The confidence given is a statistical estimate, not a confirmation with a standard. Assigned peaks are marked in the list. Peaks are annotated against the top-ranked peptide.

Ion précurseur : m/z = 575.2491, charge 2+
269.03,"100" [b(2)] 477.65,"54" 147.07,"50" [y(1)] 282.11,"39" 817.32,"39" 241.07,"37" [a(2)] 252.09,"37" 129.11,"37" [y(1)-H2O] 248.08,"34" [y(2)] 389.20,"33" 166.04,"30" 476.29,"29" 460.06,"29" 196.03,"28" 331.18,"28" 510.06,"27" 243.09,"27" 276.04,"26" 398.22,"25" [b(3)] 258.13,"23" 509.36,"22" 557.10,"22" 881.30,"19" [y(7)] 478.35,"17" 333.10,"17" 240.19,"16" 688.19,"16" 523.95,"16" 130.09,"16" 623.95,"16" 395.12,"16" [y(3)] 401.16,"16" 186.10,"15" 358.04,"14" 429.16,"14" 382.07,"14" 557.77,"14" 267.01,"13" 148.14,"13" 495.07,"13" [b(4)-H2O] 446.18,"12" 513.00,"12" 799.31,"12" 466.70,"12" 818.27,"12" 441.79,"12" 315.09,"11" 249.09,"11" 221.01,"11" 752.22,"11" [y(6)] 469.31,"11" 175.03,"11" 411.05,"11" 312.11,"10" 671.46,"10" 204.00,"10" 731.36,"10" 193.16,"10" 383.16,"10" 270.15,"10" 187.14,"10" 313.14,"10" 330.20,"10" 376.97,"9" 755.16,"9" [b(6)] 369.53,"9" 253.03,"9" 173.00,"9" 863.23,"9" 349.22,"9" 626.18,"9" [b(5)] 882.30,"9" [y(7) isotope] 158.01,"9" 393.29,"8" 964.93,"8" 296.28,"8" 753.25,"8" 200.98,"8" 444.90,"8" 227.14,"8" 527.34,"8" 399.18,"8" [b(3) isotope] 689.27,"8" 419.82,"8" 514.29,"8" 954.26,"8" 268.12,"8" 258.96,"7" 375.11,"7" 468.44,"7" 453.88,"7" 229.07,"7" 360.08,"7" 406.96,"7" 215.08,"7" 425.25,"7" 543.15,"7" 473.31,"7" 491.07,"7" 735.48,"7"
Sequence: MHEDIEM(ox)TK
Confidence in the match: 0.99
Precursor error: -0.5 ppm
Protein: Excitatory amino acid transporter 2 (Slc1a2, P31596)
Position in protein: 509-517
Neutral mass: 1148.484 Da
Residues the ladder does not order: M1-H2, D4-I5

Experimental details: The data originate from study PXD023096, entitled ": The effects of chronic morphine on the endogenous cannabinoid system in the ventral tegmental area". The sample was sourced from Rattus norvegicus. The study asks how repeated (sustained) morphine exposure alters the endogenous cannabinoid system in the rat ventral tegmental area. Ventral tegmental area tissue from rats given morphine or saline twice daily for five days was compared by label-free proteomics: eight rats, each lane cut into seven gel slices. Sample conditions: strain: Sprague Dawley; material: ventral tegmental area tissue; extract: RIPA lysate, SDS-PAGE in-gel trypsin digest. MS used: Orbitrap Fusion Lumos. The fragment scans are low resolution (about ±0.5 m/z).